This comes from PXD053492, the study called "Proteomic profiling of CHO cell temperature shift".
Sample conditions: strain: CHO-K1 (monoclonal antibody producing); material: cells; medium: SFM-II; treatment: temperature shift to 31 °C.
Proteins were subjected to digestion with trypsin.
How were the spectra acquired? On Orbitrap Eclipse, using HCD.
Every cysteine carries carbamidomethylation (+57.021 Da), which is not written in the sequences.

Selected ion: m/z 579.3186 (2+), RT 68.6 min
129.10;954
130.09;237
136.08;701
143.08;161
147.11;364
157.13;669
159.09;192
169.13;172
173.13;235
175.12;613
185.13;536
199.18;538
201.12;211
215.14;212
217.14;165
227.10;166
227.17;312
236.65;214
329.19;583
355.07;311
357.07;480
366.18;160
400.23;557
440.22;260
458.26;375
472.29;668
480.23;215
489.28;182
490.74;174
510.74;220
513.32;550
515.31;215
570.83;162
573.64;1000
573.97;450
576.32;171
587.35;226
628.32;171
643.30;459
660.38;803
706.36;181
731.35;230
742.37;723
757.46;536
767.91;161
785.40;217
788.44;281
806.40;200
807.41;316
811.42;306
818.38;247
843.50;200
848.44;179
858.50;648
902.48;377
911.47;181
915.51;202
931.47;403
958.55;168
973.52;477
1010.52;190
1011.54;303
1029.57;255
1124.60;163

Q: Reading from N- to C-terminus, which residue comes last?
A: R = arginine.

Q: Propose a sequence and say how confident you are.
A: {"ALANQFLAPGR": "90%"}

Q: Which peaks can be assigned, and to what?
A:
157.13 a2
175.12 y1
185.13 b2
329.19 y3
400.23 y4
513.32 y5
660.38 y6
788.44 y7
902.48 y8
973.52 y9
Probable co-eluting peptide: LRDEEVHTGLGELLR [z=3] - y5 587.35, b5 643.30, b6 742.37, y7 757.46, y8 858.50